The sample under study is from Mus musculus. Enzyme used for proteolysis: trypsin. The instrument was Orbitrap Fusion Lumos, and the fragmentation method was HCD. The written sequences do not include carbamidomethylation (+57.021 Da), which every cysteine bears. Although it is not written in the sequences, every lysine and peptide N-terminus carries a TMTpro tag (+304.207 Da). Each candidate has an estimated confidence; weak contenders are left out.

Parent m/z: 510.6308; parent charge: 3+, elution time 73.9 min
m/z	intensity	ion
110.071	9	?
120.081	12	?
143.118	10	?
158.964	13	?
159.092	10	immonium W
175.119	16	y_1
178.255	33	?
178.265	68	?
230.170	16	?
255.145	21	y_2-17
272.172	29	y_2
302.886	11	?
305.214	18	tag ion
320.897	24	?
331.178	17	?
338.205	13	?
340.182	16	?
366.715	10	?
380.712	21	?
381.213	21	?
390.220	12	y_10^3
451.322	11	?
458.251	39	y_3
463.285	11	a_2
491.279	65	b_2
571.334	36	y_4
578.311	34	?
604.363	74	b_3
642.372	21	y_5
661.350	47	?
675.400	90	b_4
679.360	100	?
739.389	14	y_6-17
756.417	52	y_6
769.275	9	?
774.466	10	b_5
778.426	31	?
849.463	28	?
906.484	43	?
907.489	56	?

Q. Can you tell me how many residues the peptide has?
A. Its length is 11 residues.

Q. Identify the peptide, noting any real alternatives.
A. GEIAVNALWPR
Estimated confidence: very strong